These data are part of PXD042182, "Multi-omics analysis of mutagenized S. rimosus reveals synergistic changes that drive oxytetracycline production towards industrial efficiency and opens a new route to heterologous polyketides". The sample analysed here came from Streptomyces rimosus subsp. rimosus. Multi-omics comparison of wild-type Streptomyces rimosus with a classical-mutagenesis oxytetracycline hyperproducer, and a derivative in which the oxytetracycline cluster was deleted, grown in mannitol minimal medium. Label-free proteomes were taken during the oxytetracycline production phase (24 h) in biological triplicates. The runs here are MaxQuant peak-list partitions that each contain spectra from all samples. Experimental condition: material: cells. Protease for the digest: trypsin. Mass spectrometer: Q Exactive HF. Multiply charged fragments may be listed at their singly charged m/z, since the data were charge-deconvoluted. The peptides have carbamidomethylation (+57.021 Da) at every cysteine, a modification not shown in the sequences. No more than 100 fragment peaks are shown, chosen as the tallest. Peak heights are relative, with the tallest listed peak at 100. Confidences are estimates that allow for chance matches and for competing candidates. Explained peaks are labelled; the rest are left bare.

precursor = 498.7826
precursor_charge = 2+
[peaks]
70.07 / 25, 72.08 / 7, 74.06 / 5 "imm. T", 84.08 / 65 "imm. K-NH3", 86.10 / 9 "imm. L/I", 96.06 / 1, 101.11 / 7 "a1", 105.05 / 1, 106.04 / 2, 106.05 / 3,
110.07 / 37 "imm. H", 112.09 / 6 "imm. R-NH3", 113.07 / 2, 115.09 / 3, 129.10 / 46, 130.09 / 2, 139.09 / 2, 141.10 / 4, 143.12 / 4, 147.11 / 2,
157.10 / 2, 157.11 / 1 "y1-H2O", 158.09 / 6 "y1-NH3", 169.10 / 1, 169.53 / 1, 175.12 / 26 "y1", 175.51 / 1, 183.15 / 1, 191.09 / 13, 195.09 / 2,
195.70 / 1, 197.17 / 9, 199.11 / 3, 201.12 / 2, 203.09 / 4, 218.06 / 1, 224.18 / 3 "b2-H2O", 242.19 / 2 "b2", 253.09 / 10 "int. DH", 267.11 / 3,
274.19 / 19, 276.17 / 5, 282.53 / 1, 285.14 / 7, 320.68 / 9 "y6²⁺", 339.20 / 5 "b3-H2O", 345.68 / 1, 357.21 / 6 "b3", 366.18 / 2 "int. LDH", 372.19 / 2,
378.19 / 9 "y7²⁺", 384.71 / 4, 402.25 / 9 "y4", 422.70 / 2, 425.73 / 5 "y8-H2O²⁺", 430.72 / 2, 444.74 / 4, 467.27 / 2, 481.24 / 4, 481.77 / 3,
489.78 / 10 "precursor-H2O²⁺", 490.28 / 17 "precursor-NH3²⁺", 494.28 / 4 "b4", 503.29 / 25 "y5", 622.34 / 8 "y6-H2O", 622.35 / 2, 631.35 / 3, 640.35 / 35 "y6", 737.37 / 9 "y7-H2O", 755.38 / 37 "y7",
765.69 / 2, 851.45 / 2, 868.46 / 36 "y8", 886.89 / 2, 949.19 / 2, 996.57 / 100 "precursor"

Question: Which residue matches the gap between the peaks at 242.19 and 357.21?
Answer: Delta = 115.02; match: aspartate (D) (residue mass 115.03).

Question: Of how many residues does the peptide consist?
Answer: The peptide is 9 residues long.

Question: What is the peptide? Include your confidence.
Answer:
- KLDHTGGLR (prob. 99%)

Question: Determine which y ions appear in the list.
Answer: y1, y4, y5, y6, y7 and y8.